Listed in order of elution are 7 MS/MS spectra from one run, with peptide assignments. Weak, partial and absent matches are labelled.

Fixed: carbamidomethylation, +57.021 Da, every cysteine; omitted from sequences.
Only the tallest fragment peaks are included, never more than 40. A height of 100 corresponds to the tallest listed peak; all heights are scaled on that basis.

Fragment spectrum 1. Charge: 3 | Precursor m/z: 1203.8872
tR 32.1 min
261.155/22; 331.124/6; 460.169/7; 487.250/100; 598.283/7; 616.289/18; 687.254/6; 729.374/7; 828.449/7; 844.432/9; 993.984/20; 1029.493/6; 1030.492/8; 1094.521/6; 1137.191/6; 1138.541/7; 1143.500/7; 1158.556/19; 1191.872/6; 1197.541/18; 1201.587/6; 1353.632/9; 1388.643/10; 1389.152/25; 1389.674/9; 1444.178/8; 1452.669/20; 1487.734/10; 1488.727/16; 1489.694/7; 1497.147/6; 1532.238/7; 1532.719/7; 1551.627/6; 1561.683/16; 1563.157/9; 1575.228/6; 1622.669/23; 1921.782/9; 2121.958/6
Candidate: SNEESSAGAASTDKSEAPSDSISNKNESVIEPENK with an M+1 precursor [highly likely, 90%]
Marked peaks: 261.155 (y2), 487.250 (y4), 616.289 (y5), 729.374 (y6), 828.449 (y7), 1158.556 (y10), 1487.734 (y13), 844.432 (y15(2+)), 993.984 (y18(2+)), 1029.493 (y19(2+)), 1201.587 (y22(2+)), 1388.643 (y26(2+)), 1452.669 (y28(2+)), 1575.228 (y31(2+)), 331.124 (b3), 460.169 (b4), 1551.627 (b16), 1622.669 (b17), 1921.782 (b20), 1497.147 (b30(2+)), 1561.683 (b31(2+)), 598.283 (y5-H2O), 1444.178 (y28-NH3(2+)), 687.254 (b7-H2O), 1197.541 (p-H2O(3+)), 1389.152 (y26(2+) isotope), 1488.727 (y13 isotope)

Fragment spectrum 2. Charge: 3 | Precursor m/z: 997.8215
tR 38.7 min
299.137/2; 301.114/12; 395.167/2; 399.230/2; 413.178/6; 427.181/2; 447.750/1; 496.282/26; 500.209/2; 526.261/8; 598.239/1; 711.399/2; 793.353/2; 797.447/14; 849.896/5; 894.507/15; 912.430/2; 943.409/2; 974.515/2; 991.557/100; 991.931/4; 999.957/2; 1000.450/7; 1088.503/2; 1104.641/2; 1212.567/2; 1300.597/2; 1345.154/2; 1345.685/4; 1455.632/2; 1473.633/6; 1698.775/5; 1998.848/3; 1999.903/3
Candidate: NGEPAEEANKTASSSPNSNIPPPPTQINK with an M+2 precursor [more likely than not, 75%]; alternatively NGEPAEEANKTASSSPN[Deamidated]SNIPPPPTQINK with an M+1 precursor [less likely, 10%]; alternatively NGEPAEEANKTASSSPNSN[Deamidated]IPPPPTQINK with an M+1 precursor [less likely, 5%]
Marked peaks, taking the likeliest candidate: 797.447 (y7), 399.230 (y7(2+)), 894.507 (y8), 447.750 (y8(2+)), 991.557 (y9), 496.282 (y9(2+)), 1104.641 (y10), 1345.154 (y26(2+)), 301.114 (b3), 598.239 (b6), 1212.567 (b12), 1473.633 (b15), 943.409 (b19(2+)), 999.957 (b20(2+)), 974.515 (y9-NH3), 1455.632 (b15-H2O), 1088.503 (b22-NH3(2+)), 299.137 (internal SPN), 413.178 (internal PNSN), 427.181 (internal EPAE), 526.261 (internal PNSNI)

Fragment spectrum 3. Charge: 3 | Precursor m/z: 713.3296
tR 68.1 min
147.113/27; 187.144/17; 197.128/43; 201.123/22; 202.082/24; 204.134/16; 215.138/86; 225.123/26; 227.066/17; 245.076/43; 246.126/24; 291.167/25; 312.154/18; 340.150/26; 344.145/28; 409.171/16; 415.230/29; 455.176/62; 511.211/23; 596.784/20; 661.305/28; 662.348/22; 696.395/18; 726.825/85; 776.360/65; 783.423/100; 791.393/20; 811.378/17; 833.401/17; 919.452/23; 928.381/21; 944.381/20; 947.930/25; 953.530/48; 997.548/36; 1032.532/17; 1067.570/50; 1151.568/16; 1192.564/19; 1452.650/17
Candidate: EIDDLVMECLQEKQDSGK with an M+1 precursor [almost certain, 99%]
Marked peaks: 147.113 (y1), 204.134 (y2), 291.167 (y3), 662.348 (y6), 791.393 (y7), 919.452 (y8), 1032.532 (y9), 1192.564 (y10), 596.784 (y10(2+)), 661.305 (y11(2+)), 1452.650 (y12), 726.825 (y12(2+)), 776.360 (y13(2+)), 947.930 (y16(2+)), 225.123 (b2-H2O), 340.150 (b3-H2O), 455.176 (b4-H2O), 215.138 (a2), 344.145 (internal IDD)

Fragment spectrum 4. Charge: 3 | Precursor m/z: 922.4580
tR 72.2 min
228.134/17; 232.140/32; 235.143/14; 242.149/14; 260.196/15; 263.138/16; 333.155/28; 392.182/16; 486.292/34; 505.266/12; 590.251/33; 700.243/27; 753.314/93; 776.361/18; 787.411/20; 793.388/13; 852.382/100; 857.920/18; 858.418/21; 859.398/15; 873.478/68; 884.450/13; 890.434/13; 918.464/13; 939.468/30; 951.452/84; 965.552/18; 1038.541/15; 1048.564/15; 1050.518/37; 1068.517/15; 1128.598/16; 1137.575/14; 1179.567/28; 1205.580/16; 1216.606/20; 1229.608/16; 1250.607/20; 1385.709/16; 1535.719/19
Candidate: NAFSAGDLPIKDPSTAEVVVYNEDGR with an M+1 precursor [highly likely, 90%]
Marked peaks: 232.140 (y2), 590.251 (y5), 753.314 (y6), 852.382 (y7), 951.452 (y8), 1050.518 (y9), 1179.567 (y10), 1250.607 (y11), 1535.719 (y14), 1137.575 (y21(2+)), 1216.606 (y23(2+)), 333.155 (b3), 776.361 (b8), 1229.608 (b12), 793.388 (b16(2+)), 857.920 (b17(2+)), 235.143 (internal VY-CO), 263.138 (internal VY), 858.418 (b17(2+) isotope)

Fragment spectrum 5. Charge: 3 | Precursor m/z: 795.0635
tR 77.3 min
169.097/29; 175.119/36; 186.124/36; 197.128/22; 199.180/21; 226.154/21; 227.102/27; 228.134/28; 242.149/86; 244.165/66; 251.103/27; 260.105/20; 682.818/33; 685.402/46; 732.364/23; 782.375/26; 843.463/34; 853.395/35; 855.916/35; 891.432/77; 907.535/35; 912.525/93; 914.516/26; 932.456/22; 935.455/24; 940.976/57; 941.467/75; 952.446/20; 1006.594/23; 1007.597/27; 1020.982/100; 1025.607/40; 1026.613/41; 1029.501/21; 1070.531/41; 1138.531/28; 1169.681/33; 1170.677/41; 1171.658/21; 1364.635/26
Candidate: AGIVCVAFLNRFEGDQVCTPK with an M+2 precursor [highly likely, 90%]
Marked peaks: 244.165 (y2), 732.364 (y6), 782.375 (y13(2+)), 855.916 (y14(2+)), 891.432 (y15(2+)), 940.976 (y16(2+)), 1020.982 (y17(2+)), 242.149 (b3), 226.154 (y2-H2O), 932.456 (y16-NH3(2+))

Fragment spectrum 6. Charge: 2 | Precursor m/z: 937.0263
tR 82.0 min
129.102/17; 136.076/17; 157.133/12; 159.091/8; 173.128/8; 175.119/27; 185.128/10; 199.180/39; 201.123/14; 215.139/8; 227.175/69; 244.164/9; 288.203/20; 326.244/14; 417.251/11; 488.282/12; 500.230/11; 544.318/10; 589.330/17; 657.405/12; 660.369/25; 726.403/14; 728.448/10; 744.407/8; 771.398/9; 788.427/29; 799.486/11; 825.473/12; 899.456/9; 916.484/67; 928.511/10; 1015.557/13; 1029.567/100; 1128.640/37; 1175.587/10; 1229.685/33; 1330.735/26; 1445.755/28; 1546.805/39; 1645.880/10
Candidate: LLVTDTTVIQQATAELR with an M+1 precursor [almost certain, 99%]
Marked peaks: 175.119 (y1), 288.203 (y2), 417.251 (y3), 488.282 (y4), 589.330 (y5), 660.369 (y6), 788.427 (y7), 916.484 (y8), 1029.567 (y9), 1128.640 (y10), 1229.685 (y11), 1330.735 (y12), 1445.755 (y13), 1546.805 (y14), 1645.880 (y15), 227.175 (b2), 326.244 (b3), 744.407 (b7), 771.398 (y7-NH3), 899.456 (y8-NH3), 726.403 (b7-H2O), 825.473 (b8-H2O), 199.180 (a2), 173.128 (internal VT-CO), 201.123 (internal VT)

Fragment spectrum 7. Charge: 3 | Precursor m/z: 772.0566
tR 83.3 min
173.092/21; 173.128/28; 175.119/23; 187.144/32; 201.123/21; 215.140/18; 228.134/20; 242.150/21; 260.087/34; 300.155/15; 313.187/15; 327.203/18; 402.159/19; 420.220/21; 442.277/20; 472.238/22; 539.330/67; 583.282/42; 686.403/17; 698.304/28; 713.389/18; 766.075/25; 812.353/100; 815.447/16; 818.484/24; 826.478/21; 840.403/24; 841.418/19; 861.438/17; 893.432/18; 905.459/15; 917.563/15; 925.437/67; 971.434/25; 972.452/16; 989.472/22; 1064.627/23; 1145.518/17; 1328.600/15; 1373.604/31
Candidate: TALDAIQILGGNGYINDYSTGR with an M+2 precursor [highly likely, 95%]
Marked peaks: 175.119 (y1), 420.220 (y4), 583.282 (y5), 698.304 (y6), 812.353 (y7), 925.437 (y8), 1145.518 (y10), 1373.604 (y13), 173.092 (b2), 472.238 (b5), 713.389 (b7), 228.134 (internal LGG), 300.155 (internal ALD), 313.187 (internal AIQ)

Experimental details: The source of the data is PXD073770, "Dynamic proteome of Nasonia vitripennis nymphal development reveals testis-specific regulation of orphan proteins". Organism of origin: Nasonia vitripennis. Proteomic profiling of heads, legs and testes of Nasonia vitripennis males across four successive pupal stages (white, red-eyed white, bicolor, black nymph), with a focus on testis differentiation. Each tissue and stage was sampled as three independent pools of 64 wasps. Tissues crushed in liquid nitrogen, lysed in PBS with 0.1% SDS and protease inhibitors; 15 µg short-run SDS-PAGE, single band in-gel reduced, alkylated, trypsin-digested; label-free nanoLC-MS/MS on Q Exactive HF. The protease here was trypsin. Acquisition instrument: Q Exactive HF.